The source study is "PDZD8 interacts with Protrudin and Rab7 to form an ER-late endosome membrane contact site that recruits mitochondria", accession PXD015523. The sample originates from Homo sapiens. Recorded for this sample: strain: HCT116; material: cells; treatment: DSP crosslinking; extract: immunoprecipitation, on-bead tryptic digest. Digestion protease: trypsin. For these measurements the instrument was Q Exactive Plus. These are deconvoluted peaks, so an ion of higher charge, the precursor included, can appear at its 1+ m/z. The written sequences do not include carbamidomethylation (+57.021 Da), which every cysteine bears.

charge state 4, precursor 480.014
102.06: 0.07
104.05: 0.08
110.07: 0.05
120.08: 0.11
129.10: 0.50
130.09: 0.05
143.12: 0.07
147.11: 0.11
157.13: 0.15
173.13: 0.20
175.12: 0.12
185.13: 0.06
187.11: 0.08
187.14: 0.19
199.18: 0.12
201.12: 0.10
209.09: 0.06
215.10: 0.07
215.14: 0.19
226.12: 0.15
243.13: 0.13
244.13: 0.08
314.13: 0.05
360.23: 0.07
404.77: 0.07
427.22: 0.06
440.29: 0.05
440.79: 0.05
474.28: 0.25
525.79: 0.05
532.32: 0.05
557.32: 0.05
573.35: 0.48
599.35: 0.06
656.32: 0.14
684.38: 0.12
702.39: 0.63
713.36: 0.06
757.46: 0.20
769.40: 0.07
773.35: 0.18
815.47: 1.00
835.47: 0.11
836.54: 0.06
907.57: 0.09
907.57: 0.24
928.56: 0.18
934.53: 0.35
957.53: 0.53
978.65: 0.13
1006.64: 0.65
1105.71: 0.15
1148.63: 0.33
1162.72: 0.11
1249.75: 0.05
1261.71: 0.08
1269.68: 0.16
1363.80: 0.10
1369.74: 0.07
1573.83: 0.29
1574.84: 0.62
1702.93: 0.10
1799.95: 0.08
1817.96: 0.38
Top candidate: VDKPSEIVDVGDKVW(kyn)VK (leaning)
Neutral mass: 1916.027 Da
Assigned peaks: [(147.11, "y1"), (835.47, "y7"), (934.53, "y8"), (1148.63, "y10"), (1261.71, "y11"), (1574.84, "y14"), (1702.93, "y15"), (1817.96, "y16"), (215.10, "b2"), (656.32, "b6"), (769.40, "b7"), (129.10, "y1-18"), (130.09, "y1-17"), (1799.95, "y16-18"), (187.11, "a2"), (314.13, "internal PSE"), (427.22, "internal PSEI"), (102.06, "imm E")]